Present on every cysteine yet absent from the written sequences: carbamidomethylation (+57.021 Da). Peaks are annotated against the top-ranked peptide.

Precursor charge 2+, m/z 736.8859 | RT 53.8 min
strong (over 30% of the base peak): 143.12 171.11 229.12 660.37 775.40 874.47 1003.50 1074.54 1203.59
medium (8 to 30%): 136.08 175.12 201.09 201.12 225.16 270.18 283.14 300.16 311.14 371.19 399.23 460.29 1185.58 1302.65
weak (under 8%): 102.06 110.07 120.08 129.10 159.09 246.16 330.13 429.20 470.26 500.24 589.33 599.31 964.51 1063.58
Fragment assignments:
175.12 → y1 +R
246.16 → y2 +A
460.29 → y4 +TL
589.33 → y5 +E
660.37 → y6 +A
775.40 → y7 +D
874.47 → y8 +V
1003.50 → y9 +E
1074.54 → y10 +A
1203.59 → y11 +E
1302.65 → y12 +V
171.11 → b2 +VA
270.18 → b3 +V
399.23 → b4 +E
470.26 → b5 +A
599.31 → b6 +E
1185.58 → y11-H2O
143.12 → a2
201.09 → int(EA)
201.12 → int(VE-CO)
229.12 → int(VE)
300.16 → int(AVE)
330.13 → int(EAE)
371.19 → int(AVEA)
429.20 → int(VEAE)
102.06 → immonium E
Top candidate: VAVEAEVDAETLAR (confidence 99%)
Modifications: none; Calculated monoisotopic mass: 1471.7518 Da; Error: +3.7 ppm; Bonds covered: 11 of 13; Protein: Probable cell division protein WhiA (whiA, A0AAJ5VDP6); Location: 43-56; Precursor neutral mass: 1471.757 Da

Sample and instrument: The specimen is from Microbacterium sp. Sample details: strain: HG3. Protease used: trypsin. Recorded on Q Exactive HF.